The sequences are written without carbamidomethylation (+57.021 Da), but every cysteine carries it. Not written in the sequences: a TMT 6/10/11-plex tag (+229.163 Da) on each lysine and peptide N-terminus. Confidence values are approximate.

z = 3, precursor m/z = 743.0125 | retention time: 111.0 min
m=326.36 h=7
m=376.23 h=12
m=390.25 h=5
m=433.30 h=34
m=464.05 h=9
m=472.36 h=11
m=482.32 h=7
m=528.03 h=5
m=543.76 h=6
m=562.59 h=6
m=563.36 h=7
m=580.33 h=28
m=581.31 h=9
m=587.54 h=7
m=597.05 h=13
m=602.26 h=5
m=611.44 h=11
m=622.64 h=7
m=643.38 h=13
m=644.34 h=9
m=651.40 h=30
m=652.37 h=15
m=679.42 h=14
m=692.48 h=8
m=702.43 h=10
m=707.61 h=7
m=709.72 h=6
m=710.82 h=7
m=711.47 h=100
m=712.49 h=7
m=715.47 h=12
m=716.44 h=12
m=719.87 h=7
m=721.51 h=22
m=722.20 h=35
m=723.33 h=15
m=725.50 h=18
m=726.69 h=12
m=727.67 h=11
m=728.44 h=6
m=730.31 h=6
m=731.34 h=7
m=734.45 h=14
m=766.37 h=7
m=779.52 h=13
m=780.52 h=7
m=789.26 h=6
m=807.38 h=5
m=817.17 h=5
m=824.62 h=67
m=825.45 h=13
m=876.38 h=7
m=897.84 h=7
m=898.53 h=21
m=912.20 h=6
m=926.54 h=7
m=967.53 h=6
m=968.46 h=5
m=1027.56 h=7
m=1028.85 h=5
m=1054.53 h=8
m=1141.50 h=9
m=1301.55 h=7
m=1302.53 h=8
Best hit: GLYEDCSSCFQAM[Oxidation]GK
P(correct): 99%
Mods: oxidation on M13; Formula: C88[13C]8H149N21[15N]2O31S3; Monoisotopic mass: 2226.0161 Da; Matched intensity: 38%; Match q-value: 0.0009; Source protein: Cytokine-like nuclear factor N-PAC (Glyr1, Q922P9); Taxon: Mus musculus; Neutral mass: 2226.016 Da; Order not shown by the fragments: G1-Y3
Fragment assignments:
- y1+, 376.23
- y2+, 433.30
- y3+, 580.33
- y4+, 651.40
- y4++, 326.36
- y5+, 779.52
- y5++, 390.25
- y6+, 926.54
- y6++, 464.05
- y7++, 543.76
- y10++, 710.82
- b3+, 563.36
- b4+, 692.48
- b5+, 807.38
- b6+, 967.53
- b7+, 1054.53
- b8+, 1141.50
- b9+, 1301.55
- b12++, 824.62
- b13++, 897.84
- y3+ isotope, 581.31
- y4+ isotope, 652.37
- y5+ isotope, 780.52

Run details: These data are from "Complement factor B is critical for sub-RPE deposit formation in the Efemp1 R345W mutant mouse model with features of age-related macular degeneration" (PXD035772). Species of origin: Mus musculus. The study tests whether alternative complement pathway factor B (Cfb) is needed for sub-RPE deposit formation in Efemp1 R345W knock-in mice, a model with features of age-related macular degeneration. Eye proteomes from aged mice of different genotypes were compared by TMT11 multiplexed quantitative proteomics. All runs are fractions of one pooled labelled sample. Enzyme used for proteolysis: trypsin. Measured on Orbitrap Fusion Lumos (CID). Low-resolution MS/MS; allow 0.5 m/z on fragment masses.